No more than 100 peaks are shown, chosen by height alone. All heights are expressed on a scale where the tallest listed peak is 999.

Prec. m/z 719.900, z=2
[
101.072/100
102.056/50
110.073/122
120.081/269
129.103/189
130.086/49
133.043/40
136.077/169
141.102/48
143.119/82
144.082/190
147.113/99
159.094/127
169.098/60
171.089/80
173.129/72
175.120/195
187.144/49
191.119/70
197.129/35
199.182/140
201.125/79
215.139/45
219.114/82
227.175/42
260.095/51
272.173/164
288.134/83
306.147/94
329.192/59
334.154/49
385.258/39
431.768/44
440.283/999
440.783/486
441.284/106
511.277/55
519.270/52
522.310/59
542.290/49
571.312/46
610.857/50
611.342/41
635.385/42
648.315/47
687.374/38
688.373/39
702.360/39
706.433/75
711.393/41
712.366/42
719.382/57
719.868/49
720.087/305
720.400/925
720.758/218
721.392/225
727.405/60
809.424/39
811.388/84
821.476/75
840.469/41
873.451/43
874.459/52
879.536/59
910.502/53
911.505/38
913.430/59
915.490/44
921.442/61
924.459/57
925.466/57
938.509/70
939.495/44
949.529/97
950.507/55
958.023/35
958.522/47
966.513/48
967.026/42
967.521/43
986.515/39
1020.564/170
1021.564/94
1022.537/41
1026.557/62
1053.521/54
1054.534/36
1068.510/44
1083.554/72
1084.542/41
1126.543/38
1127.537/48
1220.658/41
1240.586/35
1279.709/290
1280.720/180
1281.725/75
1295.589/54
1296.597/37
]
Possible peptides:
- AFSIAQDALHIPR (firm)
Elemental formula: C65H103N19O18 | Calculated monoisotopic mass: 1437.7728 Da | Explained intensity: 18% | Bond coverage: 10 of 12 | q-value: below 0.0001 | Protein's organism: Homo sapiens | Measured neutral mass: 1437.785 Da | Order not fixed by the main ion series: A1-F2, A8-L9
Fragment assignments: 101.072 = immonium Q; 110.073 = immonium H; 120.081 = immonium F; 175.120 = y1; 191.119 = a2; 219.114 = b2; 272.173 = y2; 288.134 = b3-H2O; 306.147 = b3; 385.258 = y3; 522.310 = y4; 706.433 = y6; 711.393 = parent-NH3(2+); 821.476 = y7; 949.529 = y8; 1020.564 = y9; 1021.564 = y9 isotope

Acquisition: Biological source: Homo sapiens. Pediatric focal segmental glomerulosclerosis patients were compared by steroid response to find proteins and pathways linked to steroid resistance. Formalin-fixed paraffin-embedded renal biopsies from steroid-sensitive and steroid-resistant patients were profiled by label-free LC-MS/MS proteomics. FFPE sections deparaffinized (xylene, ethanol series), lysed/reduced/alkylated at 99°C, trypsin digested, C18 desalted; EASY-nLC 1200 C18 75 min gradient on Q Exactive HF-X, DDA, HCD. Conditions of this sample: material: kidney biopsy, formalin-fixed paraffin-embedded; clinical group: focal segmental glomerulosclerosis (children). Proteins were cut into peptides with trypsin. Fragmentation: HCD.